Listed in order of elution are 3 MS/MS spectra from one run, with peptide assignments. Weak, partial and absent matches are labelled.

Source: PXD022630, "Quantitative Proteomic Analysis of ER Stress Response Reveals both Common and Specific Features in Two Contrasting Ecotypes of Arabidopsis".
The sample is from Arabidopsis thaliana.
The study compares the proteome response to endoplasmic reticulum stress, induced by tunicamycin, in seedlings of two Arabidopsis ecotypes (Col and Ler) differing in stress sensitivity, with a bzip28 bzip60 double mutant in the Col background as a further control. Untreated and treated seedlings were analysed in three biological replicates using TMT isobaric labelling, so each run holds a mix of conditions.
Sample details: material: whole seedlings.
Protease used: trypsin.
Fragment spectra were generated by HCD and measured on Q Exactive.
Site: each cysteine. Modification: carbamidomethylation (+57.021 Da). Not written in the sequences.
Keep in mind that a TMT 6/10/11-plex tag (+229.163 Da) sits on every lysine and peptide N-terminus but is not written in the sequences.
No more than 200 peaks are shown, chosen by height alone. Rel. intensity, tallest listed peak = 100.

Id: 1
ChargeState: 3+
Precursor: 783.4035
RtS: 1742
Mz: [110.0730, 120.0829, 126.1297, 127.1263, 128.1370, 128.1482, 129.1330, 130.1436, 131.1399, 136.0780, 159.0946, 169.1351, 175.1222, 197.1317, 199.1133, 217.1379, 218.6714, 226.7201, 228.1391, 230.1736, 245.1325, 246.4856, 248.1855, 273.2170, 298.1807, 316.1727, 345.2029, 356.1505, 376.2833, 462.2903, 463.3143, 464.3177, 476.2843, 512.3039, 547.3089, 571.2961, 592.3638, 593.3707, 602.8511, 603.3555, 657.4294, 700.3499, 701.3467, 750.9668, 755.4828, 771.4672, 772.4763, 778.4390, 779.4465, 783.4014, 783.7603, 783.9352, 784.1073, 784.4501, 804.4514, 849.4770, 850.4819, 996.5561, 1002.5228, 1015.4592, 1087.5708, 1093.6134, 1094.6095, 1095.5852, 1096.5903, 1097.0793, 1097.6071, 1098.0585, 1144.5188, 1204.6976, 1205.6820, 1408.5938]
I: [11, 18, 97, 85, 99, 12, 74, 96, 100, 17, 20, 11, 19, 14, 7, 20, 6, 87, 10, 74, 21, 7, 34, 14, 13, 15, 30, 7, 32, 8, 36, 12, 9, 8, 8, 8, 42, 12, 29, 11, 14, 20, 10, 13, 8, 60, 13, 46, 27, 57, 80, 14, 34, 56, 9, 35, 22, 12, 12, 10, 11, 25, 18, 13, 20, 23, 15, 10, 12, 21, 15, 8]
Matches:
1. DPEEWEEPMAFKPER (85%)
Calculated monoisotopic mass: 2347.1560 Da
Bond coverage: 6 of 14
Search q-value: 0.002
Organism: Arabidopsis thaliana
Neutral mass: 2347.189 Da
Residues whose order the peaks leave open: P2-E3, W5-E6, P8-E14
Matched peaks:
* 131.14 = tag reporter
* 128.14 = tag reporter
* 126.13 = tag reporter
* 130.14 = tag reporter
* 127.13 = tag reporter
* 230.17 = cleaved tag
* 129.13 = tag reporter
* 783.40 = precursor 3+
* 345.20 = b(1)
* 602.85 = y(8) 2+
* 1204.70 = y(8)
* 700.35 = b(4)
* 159.09 = imm W
* 175.12 = y(1)
* 120.08 = imm F
* 1205.68 = y(8) 13C
* 1144.52 = b(7)
* 1002.52 = y(14) 2+
* 603.36 = y(8) 2+ 13C
* 1015.46 = b(6)
* 701.35 = b(4) 13C
* 571.30 = b(3)
* 356.15 = int PEE

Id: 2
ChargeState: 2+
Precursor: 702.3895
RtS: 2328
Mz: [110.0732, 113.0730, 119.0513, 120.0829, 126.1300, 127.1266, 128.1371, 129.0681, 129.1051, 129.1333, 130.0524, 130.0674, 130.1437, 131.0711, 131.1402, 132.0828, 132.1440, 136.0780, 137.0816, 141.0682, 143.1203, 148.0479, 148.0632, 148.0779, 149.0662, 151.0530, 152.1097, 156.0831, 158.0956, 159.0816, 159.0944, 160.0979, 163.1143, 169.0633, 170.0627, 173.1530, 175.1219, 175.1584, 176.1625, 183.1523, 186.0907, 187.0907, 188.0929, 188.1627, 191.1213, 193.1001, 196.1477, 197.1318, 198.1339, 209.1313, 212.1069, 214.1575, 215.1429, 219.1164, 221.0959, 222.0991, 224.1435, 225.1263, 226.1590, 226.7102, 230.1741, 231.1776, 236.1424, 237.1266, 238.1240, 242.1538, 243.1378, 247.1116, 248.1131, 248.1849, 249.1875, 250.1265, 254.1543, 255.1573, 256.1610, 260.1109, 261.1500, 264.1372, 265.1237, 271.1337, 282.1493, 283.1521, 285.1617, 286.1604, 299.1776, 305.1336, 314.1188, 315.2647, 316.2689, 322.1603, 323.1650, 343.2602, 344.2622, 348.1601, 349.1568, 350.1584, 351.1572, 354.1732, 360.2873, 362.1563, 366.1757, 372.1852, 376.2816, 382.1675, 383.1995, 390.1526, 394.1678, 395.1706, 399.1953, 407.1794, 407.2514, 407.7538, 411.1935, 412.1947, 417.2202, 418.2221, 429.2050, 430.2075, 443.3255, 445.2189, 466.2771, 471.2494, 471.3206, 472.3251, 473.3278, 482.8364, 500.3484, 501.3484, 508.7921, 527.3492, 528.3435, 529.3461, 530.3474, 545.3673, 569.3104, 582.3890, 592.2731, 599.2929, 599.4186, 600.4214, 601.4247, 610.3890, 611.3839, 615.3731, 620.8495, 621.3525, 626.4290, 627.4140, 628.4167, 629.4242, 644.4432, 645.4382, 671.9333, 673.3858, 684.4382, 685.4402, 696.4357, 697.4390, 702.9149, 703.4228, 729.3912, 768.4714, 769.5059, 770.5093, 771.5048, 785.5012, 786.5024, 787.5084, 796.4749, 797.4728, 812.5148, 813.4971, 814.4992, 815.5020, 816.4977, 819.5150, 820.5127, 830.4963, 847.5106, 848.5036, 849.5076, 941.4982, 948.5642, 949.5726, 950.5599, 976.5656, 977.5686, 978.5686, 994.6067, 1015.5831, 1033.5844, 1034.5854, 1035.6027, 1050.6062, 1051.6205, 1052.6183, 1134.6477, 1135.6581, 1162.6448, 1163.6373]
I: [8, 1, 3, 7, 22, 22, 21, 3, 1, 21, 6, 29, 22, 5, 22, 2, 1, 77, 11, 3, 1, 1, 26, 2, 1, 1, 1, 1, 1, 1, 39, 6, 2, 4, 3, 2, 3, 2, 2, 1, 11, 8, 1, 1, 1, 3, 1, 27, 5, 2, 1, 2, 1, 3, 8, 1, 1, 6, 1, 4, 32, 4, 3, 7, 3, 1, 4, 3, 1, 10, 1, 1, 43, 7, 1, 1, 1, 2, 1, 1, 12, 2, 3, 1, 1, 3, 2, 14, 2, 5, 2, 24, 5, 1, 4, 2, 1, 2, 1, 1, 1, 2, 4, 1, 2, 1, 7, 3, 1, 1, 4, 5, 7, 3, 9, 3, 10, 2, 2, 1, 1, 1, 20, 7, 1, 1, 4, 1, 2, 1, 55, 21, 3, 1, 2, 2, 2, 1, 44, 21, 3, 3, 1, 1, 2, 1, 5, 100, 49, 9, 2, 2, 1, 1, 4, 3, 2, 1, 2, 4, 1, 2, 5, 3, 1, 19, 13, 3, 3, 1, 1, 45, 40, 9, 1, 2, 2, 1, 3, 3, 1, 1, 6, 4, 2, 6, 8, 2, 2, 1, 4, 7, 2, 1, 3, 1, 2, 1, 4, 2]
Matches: none found
Neutral mass: 1402.764 Da

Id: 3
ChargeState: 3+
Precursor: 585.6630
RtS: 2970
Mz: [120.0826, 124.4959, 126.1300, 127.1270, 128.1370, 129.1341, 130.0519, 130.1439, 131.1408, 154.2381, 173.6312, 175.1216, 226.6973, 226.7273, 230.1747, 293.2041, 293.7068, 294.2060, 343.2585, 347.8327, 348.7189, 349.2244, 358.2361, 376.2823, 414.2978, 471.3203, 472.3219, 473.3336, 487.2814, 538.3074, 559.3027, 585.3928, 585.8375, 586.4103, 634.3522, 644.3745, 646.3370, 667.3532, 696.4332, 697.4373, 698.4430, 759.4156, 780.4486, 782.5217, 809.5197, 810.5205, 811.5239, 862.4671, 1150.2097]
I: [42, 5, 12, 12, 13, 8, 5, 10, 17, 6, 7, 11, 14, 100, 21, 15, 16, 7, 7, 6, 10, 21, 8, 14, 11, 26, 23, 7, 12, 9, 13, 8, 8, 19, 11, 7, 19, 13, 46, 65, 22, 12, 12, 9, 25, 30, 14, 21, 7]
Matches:
1. QEFIDIIETVYR (95%)
Calculated monoisotopic mass: 1753.9453 Da
Bond coverage: 7 of 11
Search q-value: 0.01
Organism: Arabidopsis thaliana
Neutral mass: 1753.967 Da
Residues whose order the peaks leave open: I4-D5, T9-Y11
Matched peaks:
* 120.08 = imm F
* 230.17 = cleaved tag
* 862.47 = b(5)
* 131.14 = tag reporter
* 667.35 = y(5)
* 128.14 = tag reporter
* 127.13 = tag reporter
* 487.28 = b(2)
* 126.13 = tag reporter
* 634.35 = b(3)
* 175.12 = y(1)
* 130.14 = tag reporter
* 538.31 = y(4)
* 358.24 = b(1)
* 129.13 = tag reporter